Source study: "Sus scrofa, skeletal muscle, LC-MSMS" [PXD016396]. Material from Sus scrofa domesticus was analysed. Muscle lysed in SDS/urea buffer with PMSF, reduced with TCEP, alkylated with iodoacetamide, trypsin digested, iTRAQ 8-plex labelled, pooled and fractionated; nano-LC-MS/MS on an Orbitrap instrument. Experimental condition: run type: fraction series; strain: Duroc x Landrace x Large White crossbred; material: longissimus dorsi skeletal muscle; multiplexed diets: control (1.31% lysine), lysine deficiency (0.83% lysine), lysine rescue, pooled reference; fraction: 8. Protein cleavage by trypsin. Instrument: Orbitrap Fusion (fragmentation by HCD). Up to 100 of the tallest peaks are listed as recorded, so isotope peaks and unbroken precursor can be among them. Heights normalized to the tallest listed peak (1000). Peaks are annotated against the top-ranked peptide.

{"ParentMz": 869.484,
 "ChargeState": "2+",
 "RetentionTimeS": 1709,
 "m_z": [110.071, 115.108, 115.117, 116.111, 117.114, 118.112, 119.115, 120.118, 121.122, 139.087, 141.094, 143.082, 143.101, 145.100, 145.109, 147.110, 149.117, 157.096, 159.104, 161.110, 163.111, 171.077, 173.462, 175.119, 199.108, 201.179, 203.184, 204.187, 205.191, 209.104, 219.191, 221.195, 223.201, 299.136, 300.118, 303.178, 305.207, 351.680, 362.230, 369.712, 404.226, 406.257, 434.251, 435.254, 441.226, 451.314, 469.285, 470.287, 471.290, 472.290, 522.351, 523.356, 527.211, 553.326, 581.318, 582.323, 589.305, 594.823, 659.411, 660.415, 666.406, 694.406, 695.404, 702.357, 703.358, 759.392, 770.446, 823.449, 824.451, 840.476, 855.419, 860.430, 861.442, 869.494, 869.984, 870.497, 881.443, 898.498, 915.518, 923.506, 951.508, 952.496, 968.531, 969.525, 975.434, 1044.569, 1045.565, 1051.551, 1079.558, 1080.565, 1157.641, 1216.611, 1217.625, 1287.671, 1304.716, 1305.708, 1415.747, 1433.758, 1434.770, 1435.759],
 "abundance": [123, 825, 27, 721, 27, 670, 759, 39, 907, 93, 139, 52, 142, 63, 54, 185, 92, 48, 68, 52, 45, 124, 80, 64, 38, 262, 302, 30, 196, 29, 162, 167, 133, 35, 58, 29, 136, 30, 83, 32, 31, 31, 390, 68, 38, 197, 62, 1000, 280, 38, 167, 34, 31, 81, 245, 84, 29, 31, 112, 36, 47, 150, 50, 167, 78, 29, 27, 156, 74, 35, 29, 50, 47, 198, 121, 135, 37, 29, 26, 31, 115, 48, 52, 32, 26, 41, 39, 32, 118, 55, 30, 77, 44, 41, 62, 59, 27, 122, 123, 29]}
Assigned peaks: 121.122 -> reporter ion, 115.108 -> reporter ion, 119.115 -> reporter ion, 116.111 -> reporter ion, 118.112 -> reporter ion, 434.251 -> b1, 581.318 -> b2, 451.314 -> y1, 522.351 -> y2, 823.449 -> b4, 694.406 -> b3, 110.071 -> imm H, 1079.558 -> b6, 951.508 -> b5, 659.411 -> y3, 582.323 -> b2 M+1, 553.326 -> a2, 1216.611 -> b7, 824.451 -> b4 M+1, 435.254 -> b1 M+1, 1304.716 -> y8, 1080.565 -> b6 M+1, 695.404 -> b3 M+1, 666.406 -> a3, 1287.671 -> b8, 1044.569 -> y6, 120.118 -> reporter ion, 1045.565 -> y6 M+1, 660.415 -> y3 M+1, 523.356 -> y2 M+1, 923.506 -> a5, 406.257 -> a1, 1157.641 -> y7, 898.498 -> y5-NH3, 117.114 -> reporter ion, 770.446 -> y4-NH3, 115.117 -> reporter ion, 915.518 -> y5
Candidate peptides:
  [iTRAQ8plex]-EFIEQQHAK[iTRAQ8plex] (confidence 99%)
Chemical formula: C64[13C]14H124N20[15N]2O22; Intensity explained: 52%; Neutral mass: 1736.953 Da; Residues the ladder does not order: none